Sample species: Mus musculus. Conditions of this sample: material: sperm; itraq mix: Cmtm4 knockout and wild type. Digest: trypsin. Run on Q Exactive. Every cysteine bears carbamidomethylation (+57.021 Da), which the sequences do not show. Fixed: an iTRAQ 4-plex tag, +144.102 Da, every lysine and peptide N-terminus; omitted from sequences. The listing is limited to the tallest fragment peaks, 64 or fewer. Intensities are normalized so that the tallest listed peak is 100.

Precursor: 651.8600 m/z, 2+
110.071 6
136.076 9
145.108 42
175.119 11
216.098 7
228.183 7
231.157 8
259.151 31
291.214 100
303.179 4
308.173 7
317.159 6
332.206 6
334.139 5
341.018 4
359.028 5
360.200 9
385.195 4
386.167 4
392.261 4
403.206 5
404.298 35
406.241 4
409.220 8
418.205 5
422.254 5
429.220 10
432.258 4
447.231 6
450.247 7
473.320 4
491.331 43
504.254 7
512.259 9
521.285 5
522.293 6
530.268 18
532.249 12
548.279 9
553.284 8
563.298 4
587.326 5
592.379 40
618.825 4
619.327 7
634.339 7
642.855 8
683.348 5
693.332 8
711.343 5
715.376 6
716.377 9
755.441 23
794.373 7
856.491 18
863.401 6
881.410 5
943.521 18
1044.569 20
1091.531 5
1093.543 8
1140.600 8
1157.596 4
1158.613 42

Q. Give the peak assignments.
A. 291.214 y1; 404.298 y2; 491.331 y3; 592.379 y4; 755.441 y5; 856.491 y6; 943.521 y7; 1044.569 y8; 259.151 b1; 360.200 b2; 447.231 b3; 548.279 b4; 711.343 b5; 473.320 y3-H2O; 429.220 b3-H2O; 530.268 b4-H2O; 693.332 b5-H2O; 794.373 b6-H2O; 881.410 b7-H2O; 231.157 a1; 332.206 a2; 683.348 a5; 642.855 precursor-H2O(2+); 136.076 Imm-Y; 145.108 tag ion

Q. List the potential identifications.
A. NTSTYTSLK, 99%

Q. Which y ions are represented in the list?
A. y1, y2, y3, y4, y5, y6, y7 and y8.